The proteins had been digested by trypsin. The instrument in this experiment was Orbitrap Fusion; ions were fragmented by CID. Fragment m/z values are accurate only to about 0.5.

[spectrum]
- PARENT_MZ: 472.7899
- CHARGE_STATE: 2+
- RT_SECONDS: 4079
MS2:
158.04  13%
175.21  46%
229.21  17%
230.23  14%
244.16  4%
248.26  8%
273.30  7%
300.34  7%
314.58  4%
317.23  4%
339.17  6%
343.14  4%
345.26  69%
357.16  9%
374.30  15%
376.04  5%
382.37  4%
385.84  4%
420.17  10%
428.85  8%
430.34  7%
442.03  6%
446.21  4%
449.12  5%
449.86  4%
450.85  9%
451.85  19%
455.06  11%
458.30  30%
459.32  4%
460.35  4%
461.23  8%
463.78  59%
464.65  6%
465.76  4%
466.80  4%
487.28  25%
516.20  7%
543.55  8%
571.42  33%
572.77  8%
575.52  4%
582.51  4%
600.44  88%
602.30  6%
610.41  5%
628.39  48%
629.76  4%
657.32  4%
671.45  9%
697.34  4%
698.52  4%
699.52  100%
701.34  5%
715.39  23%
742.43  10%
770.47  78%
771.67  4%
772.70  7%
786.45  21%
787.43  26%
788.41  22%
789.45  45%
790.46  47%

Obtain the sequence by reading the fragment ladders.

For precursor m/z 472.7899 and charge 2+: neutral mass 943.565 Da.

Starting from water plus a proton (19.018), the y series reads from the C-terminus:
y1 175.21: +156.19 = R
y? 374.30: +199.09 = a gap that could be A + Q
y? 487.28: +112.98 = L/I
y? 600.44: +113.16 = L/I
Between the last y ion and the whole peptide (MH+): 344.13 = D with the terminal +229.16

b ladder, read from the N-terminal end, beginning with a proton (1.007):
b1 345.26: +344.25 = D with the terminal +229.16
b2 458.30: +113.04 = L/I
b3 571.42: +113.12 = L/I
b4 628.39: +56.97 = G
b5 699.52: +71.13 = A
b6 770.47: +70.95 = A
MH+ minus water minus the last b ion: 156.09 = R

This spectrum was matched to [TMT6plex]-DILGAAR, which has a computed mass of 943.565 Da. The masses do not tell L from I, so that choice is not read from the ladders.

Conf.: confident
Annotation:
175.21: y1
374.30: y4
487.28: y5
244.16: y5^2+
600.44: y6
345.26: b1
458.30: b2
571.42: b3
628.39: b4
699.52: b5
770.47: b6
229.21: y2-NH3
357.16: y4-NH3
610.41: b4-H2O
430.34: a2
543.55: a3
671.45: a5
463.78: prec-H2O^2+
459.32: b2 isotope
771.67: b6 isotope